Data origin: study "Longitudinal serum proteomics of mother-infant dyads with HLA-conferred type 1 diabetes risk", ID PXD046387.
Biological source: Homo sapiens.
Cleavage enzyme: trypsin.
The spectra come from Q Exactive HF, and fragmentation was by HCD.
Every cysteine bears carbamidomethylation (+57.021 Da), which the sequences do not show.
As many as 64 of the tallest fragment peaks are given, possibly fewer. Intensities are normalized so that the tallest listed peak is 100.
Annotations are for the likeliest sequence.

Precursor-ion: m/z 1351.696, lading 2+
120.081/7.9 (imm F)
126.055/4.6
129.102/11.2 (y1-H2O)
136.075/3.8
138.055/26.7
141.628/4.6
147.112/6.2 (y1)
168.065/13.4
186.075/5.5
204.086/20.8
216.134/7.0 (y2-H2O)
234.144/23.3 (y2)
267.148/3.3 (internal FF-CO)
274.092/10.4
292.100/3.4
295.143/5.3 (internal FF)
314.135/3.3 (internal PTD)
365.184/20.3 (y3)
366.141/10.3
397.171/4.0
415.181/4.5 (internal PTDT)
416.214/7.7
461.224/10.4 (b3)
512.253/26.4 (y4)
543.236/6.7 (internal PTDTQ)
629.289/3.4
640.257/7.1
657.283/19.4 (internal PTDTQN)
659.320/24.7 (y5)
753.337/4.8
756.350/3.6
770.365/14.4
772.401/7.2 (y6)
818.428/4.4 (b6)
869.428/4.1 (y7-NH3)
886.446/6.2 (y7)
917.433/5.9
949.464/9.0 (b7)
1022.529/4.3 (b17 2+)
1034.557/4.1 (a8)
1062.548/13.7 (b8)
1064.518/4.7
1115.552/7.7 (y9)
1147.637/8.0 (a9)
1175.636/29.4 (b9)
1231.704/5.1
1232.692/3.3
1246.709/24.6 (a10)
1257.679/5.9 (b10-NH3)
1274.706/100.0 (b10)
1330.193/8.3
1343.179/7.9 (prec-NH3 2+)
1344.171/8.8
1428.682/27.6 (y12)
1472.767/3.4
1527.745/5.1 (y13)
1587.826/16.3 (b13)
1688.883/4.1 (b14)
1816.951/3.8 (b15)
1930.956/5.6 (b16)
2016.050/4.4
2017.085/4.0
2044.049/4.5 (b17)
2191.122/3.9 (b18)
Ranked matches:
  [+43.0058]-FNRPFLMIIVPTDTQNIFFMSK | 30%
Measured neutral mass: 2701.377 Da